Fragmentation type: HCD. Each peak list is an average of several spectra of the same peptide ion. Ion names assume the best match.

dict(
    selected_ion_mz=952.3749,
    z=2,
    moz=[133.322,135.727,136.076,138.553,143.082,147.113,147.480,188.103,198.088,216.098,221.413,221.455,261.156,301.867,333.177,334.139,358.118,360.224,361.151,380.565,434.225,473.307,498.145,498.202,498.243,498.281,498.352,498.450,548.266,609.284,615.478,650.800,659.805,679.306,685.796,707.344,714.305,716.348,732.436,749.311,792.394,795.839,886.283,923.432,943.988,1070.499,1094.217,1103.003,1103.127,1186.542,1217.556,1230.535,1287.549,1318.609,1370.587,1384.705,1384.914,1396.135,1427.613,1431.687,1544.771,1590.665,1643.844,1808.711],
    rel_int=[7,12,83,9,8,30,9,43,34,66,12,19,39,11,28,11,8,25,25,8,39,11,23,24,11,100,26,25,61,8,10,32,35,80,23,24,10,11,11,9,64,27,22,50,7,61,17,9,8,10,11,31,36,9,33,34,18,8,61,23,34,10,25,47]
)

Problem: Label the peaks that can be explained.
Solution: {"147.11": "y1", "333.18": "y3", "434.23": "y4", "548.27": "y5", "679.31": "y6", "792.39": "y7", "923.43": "y8", "1070.50": "y9", "1230.54": "y10", "1287.55": "y11", "216.10": "b2", "1370.59": "y12-98", "685.80": "y12-98^2", "1427.61": "y13-98", "714.31": "y13-98^2", "1590.67": "y14-98", "795.84": "y14-98^2", "198.09": "b2-18", "361.15": "b3-18", "188.10": "a2", "136.08": "imm. Y"}

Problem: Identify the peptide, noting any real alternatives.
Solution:
#1 NTYGT[+79.9663]GC[+57.0215]FMLMNTGEK [firm]